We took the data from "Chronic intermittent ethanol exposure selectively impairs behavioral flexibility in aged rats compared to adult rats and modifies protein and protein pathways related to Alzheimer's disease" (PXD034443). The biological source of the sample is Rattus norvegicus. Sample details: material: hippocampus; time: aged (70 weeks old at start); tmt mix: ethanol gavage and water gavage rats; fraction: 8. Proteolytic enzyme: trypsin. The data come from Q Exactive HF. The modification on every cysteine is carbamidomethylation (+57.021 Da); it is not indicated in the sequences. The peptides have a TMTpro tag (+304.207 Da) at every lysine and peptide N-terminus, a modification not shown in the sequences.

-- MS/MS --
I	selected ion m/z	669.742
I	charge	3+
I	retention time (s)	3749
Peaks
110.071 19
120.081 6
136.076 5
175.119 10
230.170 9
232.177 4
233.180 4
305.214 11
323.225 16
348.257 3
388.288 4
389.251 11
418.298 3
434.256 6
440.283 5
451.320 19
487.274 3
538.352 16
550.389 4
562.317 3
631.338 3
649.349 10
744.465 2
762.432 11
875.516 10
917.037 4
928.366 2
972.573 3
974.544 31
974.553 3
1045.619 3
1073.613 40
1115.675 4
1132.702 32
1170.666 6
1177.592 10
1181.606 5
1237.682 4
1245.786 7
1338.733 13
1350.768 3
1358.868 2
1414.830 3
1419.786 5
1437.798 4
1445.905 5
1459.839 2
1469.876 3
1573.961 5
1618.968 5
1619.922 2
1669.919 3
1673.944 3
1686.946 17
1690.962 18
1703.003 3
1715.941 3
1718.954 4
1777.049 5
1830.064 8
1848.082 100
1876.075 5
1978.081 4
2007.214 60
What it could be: {"EQSLLPVKDTLR": "secure"}
Modified residues: only the fixed ones | Matched intensity: 31% | Backbone bonds with an ion: 8 of 11 | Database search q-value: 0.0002 | From protein: Phosphatidylinositol-3,5-bisphosphate 3-phosphatase MTMR6 (Mtmr6, A0A0G2JXT6) | Protein positions: 606-617 | Species: Rattus norvegicus | Measured neutral mass: 2006.204 Da
Assignments: 175.119 -> y1; 305.214 -> cleaved tag; 389.251 -> y3; 434.256 -> b1; 562.317 -> b2; 631.338 -> b3-H2O; 649.349 -> b3; 762.432 -> b4; 875.516 -> b5; 972.573 -> b6; 1115.675 -> y7-NH3; 1132.702 -> y7; 1245.786 -> y8; 1358.868 -> y9; 1445.905 -> y10; 1573.961 -> y11; 1618.968 -> b9; 1703.003 -> b10-NH3; 2007.214 -> precursor